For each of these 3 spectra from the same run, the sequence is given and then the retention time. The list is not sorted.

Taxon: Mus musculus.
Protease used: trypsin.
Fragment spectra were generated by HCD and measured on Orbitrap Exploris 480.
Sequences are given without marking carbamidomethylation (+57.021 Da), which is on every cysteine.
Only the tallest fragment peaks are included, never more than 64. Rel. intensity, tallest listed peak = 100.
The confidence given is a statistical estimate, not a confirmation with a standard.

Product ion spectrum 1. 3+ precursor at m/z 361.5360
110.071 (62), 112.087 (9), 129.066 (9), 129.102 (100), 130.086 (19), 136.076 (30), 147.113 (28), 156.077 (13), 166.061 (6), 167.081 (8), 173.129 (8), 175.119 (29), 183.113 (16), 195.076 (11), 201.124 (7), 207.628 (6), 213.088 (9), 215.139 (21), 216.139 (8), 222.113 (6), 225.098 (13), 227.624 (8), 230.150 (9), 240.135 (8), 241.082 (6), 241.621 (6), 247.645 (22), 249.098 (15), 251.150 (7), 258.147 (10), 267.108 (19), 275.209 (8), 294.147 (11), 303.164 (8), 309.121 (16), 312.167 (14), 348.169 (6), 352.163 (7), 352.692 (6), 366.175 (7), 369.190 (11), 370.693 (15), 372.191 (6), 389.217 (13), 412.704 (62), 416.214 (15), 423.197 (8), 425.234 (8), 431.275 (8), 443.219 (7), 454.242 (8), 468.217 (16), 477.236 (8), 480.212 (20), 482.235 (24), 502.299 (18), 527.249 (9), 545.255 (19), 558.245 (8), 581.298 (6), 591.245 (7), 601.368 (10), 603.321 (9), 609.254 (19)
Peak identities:
147.11	y1 +K
389.22	y3 +NQ
502.30	y4 +L
601.37	y5 +V
482.24	b4
241.62	b4^2
581.30	b5 +V
129.10	y1-H2O
130.09	y1-NH3
258.15	y2-NH3
372.19	y3-NH3
425.23	y7-H2O^2
454.24	a4
348.17	internal EHV-H2O
366.18	internal EHV
110.07	imm. H
Likeliest peptide: SKEHVLNQK
How sure: near certain, 99%
RT: 29.4 min

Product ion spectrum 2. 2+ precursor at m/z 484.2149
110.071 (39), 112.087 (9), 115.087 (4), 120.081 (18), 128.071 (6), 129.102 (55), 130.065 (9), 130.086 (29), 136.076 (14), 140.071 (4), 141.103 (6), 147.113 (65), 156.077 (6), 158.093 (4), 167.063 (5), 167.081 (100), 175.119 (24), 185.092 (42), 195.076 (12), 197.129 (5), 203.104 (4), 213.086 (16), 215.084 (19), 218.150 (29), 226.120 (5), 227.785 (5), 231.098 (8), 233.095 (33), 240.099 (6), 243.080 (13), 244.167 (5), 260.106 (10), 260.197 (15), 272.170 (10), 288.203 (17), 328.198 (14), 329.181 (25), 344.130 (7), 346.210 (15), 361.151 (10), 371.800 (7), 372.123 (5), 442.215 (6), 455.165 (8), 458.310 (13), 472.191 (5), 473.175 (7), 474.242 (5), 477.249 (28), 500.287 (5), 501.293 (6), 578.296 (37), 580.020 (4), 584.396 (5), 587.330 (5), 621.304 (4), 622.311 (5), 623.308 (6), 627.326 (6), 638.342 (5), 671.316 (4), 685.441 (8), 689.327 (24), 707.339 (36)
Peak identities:
147.11	y1 +K
218.15	y2 +A
346.21	y3 +Q
477.25	y4 +M
578.30	y5 +T
707.34	y6 +E
129.10	y1-H2O
130.09	y1-NH3
328.20	y3-H2O
329.18	y3-NH3
689.33	y6-H2O
243.08	b2-H2O
372.12	b3-H2O
233.10	a2
361.15	internal TMQ
Likeliest peptide: EMETMQAK
How sure: near certain, 99%
RT: 41.5 min

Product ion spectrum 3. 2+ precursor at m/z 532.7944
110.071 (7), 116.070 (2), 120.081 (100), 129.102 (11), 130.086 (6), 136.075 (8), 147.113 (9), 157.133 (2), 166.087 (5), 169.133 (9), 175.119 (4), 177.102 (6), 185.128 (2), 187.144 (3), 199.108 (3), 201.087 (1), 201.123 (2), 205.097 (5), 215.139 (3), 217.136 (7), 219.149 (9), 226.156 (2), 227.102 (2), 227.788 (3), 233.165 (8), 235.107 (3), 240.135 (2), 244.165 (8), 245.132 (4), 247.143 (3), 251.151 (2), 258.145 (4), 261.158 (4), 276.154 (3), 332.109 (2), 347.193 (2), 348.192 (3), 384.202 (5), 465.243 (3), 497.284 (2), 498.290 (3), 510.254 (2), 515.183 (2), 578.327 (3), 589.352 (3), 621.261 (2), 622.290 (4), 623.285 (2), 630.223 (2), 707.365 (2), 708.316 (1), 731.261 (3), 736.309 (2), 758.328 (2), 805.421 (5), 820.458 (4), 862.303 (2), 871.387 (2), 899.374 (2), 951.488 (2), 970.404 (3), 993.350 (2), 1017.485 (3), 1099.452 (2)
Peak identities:
147.11	y1 +K
261.16	y2 +N
465.24	y4 +GF
578.33	y5 +L
707.37	y6 +E
820.46	y7 +L
951.49	y8 +M
245.13	b2 +LM
129.10	y1-H2O
130.09	y1-NH3
217.14	a2
177.10	internal GF-CO
205.10	internal GF
120.08	imm. F
Likeliest peptide: LMLELGFNK
How sure: near certain, 99%
RT: 108.7 min